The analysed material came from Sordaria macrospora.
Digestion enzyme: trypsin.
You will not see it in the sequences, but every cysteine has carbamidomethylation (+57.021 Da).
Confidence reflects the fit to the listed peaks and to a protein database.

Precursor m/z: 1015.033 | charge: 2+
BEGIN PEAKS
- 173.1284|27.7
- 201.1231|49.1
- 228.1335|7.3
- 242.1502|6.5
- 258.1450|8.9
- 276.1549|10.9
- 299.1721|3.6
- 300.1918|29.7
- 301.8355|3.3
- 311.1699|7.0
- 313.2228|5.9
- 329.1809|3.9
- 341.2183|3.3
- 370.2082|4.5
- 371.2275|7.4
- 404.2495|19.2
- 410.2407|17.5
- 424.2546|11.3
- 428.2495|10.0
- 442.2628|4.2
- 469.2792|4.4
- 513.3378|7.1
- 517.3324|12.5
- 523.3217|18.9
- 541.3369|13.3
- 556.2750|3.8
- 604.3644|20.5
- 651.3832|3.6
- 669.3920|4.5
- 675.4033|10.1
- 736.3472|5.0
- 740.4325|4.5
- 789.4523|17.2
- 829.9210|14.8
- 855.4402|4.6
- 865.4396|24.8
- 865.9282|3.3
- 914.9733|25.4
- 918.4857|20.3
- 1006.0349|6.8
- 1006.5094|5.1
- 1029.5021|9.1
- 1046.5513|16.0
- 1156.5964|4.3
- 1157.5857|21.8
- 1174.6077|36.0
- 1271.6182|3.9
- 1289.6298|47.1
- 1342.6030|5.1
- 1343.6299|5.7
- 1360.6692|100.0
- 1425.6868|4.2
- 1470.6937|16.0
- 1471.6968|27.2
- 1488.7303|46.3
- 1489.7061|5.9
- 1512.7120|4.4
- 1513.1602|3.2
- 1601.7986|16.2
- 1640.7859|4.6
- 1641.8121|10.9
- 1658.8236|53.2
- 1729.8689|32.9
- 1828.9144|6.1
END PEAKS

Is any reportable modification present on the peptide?
No.

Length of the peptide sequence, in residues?
Length: 19 residues.

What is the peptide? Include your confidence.
TVVAGLQADQQENASLKEK 0.99

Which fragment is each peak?
a2 173.13
b2 201.12
internal VAG 228.13
internal LQ 242.15
y2-H2O 258.15
y2 276.15
internal GLQ 299.17
b3 300.19
internal VAGL 341.22
internal AGLQ 370.21
b4 371.23
y3 404.25
b5-H2O 410.24
b5 428.25
a6 513.34
y4 517.33
b6-H2O 523.32
b6 541.34
y5 604.36
b7-H2O 651.38
b7 669.39
y6 675.40
y13-NH3(2+) 736.35
b8 740.43
y7 789.45
y15(2+) 829.92
y16(2+) 865.44
y17(2+) 914.97
y8 918.49
p-H2O(2+) 1006.03
p-NH3(2+) 1006.51
y9 1046.55
y10-H2O 1156.60
y10-NH3 1157.59
y10 1174.61
y11-H2O 1271.62
y11 1289.63
y12-NH3 1343.63
y12 1360.67
b14 1425.69
y13-NH3 1471.70
y13 1488.73
b15 1512.71
y14 1601.80
y15-NH3 1641.81
y15 1658.82
y16 1729.87
y17 1828.91